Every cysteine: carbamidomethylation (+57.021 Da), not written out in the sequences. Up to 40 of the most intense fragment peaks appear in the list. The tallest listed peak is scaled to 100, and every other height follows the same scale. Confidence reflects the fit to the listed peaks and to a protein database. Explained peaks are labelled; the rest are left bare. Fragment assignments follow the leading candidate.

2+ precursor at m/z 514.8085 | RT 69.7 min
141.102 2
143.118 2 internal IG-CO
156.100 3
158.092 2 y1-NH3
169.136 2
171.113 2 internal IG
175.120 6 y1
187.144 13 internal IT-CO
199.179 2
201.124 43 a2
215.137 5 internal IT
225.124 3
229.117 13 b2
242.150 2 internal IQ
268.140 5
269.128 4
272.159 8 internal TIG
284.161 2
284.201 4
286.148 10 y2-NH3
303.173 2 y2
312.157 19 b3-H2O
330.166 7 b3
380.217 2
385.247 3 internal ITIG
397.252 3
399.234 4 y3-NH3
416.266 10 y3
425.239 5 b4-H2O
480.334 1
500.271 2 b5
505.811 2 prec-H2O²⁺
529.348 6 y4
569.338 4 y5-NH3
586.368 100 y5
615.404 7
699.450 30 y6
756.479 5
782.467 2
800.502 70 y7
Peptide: DITIGLIQR
Certainty: firm
Mods: none | Molecular formula: C45H81N13O14 | Precursor error: -0.1 ppm | Share of listed intensity explained: 89% | Cleavages seen: 7 of 8 | Stretches of unproven order: D1-I2

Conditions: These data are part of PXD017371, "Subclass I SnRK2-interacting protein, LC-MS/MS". Organism: Arabidopsis thaliana. Subclass I SnRK2-GFP or GFP-only expressing Arabidopsis seedlings were treated with mannitol and immunoprecipitated with anti-GFP beads to find interacting proteins. Identified by LC-MS/MS, with GFP-only plants as the control for nonspecific binders. Sample details: material: seedlings, GFP immunoprecipitate; extract: anti-GFP co-immunoprecipitation. Proteolysis: trypsin. Mass spectrometer: TripleTOF 5600.